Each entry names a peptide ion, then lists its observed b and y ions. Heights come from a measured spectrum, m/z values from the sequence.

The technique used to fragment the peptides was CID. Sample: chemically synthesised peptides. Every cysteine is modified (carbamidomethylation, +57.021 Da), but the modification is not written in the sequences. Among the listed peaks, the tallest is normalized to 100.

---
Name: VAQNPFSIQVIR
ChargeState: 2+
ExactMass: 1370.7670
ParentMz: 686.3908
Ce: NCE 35
ions:
- [288.203, 8, "y2"]
- [299.171, 6, "b3"]
- [387.271, 11, "y3"]
- [413.214, 19, "b4"]
- [480.287, 7, "y8(2+)"]
- [510.267, 1, "b5"]
- [515.330, 34, "y4"]
- [537.309, 6, "y9(2+)"]
- [601.338, 32, "y10(2+)"]
- [628.414, 20, "y5"]
- [636.857, 8, "y11(2+)"]
- [657.336, 4, "b6"]
- [715.446, 17, "y6"]
- [744.367, 2, "b7"]
- [857.452, 7, "b8"]
- [862.515, 10, "y7"]
- [959.567, 100, "y8"]
- [985.510, 4, "b9"]
- [1073.610, 34, "y9"]
- [1084.579, 5, "b10"]
- [1197.663, 6, "b11"]
- [1201.669, 2, "y10"]

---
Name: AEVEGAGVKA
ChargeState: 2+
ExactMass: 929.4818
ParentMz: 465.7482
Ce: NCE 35
ions:
- [201.087, 59, "b2"]
- [218.150, 39, "y2"]
- [300.155, 20, "b3"]
- [317.218, 3, "y3"]
- [365.708, 25, "y8(2+)"]
- [374.240, 19, "y4"]
- [421.224, 12, "b9(2+)"]
- [429.198, 24, "b4"]
- [430.230, 11, "y9(2+)"]
- [445.277, 12, "y5"]
- [486.219, 2, "b5"]
- [502.298, 40, "y6"]
- [557.257, 23, "b6"]
- [614.278, 5, "b7"]
- [631.341, 54, "y7"]
- [713.346, 73, "b8"]
- [730.409, 100, "y8"]
- [841.441, 4, "b9"]
- [859.452, 1, "y9"]

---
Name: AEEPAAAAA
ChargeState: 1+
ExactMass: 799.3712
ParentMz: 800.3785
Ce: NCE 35
ions:
- [427.182, 1, "b4"]
- [471.256, 30, "y6"]
- [498.219, 4, "b5"]
- [569.257, 24, "b6"]
- [600.299, 6, "y7"]
- [640.294, 81, "b7"]
- [711.331, 100, "b8"]
- [729.341, 3, "y8"]

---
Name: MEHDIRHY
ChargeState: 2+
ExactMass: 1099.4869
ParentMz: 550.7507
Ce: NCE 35
ions:
- [182.081, 3, "y1"]
- [261.090, 2, "b2"]
- [319.140, 10, "y2"]
- [352.180, 1, "y5(2+)"]
- [391.684, 2, "b6(2+)"]
- [398.149, 8, "b3"]
- [420.709, 100, "y6(2+)"]
- [460.214, 37, "b7(2+)"]
- [475.241, 12, "y3"]
- [485.230, 9, "y7(2+)"]
- [513.176, 16, "b4"]
- [588.325, 22, "y4"]
- [626.260, 5, "b5"]
- [703.352, 21, "y5"]
- [782.361, 11, "b6"]
- [840.411, 10, "y6"]
- [919.420, 4, "b7"]
- [969.454, 2, "y7"]

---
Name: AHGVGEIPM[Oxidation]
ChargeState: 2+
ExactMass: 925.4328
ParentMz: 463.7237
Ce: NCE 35
ions:
- [166.053, 6, "y1"]
- [263.106, 96, "y2"]
- [376.190, 8, "y3"]
- [381.201, 2, "b8(2+)"]
- [551.257, 8, "b6"]
- [664.341, 100, "b7"]
- [761.394, 3, "b8"]

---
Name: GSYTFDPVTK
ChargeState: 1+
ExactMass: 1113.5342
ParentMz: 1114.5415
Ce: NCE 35
ions:
- [409.172, 1, "b4"]
- [444.282, 100, "y4"]
- [556.240, 2, "b5"]
- [559.309, 11, "y5"]
- [671.267, 4, "b6"]
- [706.377, 7, "y6"]
- [768.320, 1, "b7"]
- [807.425, 7, "y7"]
- [867.388, 28, "b8"]
- [968.436, 21, "b9"]
- [970.488, 8, "y8"]

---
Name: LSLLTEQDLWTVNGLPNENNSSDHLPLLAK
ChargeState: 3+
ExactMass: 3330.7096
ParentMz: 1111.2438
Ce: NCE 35
ions:
- [427.292, 1, "b4"]
- [541.371, 7, "y5"]
- [654.455, 4, "y6"]
- [657.382, 2, "b6"]
- [719.370, 2, "y13(2+)"]
- [776.392, 2, "y14(2+)"]
- [785.440, 2, "b7"]
- [791.514, 3, "y7"]
- [824.918, 100, "y15(2+)"]
- [881.460, 9, "y16(2+)"]
- [900.467, 5, "b8"]
- [909.971, 13, "y17(2+)"]
- [966.992, 57, "y18(2+)"]
- [993.573, 1, "y9"]
- [1013.551, 4, "b9"]
- [1016.527, 21, "y19(2+)"]
- [1067.050, 62, "y20(2+)"]
- [1080.605, 3, "y10"]
- [1160.090, 42, "y21(2+)"]
- [1199.631, 6, "b10"]
- [1216.632, 18, "y22(2+)"]
- [1274.146, 22, "y23(2+)"]
- [1300.678, 3, "b11"]
- [1308.691, 2, "y12"]
- [1338.175, 19, "y24(2+)"]
- [1339.638, 9, "b24(2+)"]
- [1396.180, 1, "b25(2+)"]
- [1399.747, 3, "b12"]
- [1402.696, 20, "y25(2+)"]
- [1444.707, 5, "b26(2+)"]
- [1453.220, 44, "y26(2+)"]
- [1501.249, 3, "b27(2+)"]
- [1509.762, 9, "y27(2+)"]
- [1513.790, 2, "b13"]
- [1557.791, 2, "b28(2+)"]
- [1570.811, 2, "b14"]
- [1648.829, 8, "y15"]
- [1683.895, 6, "b15"]

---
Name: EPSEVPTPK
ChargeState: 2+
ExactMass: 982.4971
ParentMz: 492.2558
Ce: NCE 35
ions:
- [244.166, 11, "y2"]
- [345.213, 5, "y3"]
- [379.208, 20, "y7(2+)"]
- [442.266, 100, "y4"]
- [443.177, 19, "b4"]
- [541.334, 72, "y5"]
- [542.246, 16, "b5"]
- [670.377, 3, "y6"]
- [757.409, 7, "y7"]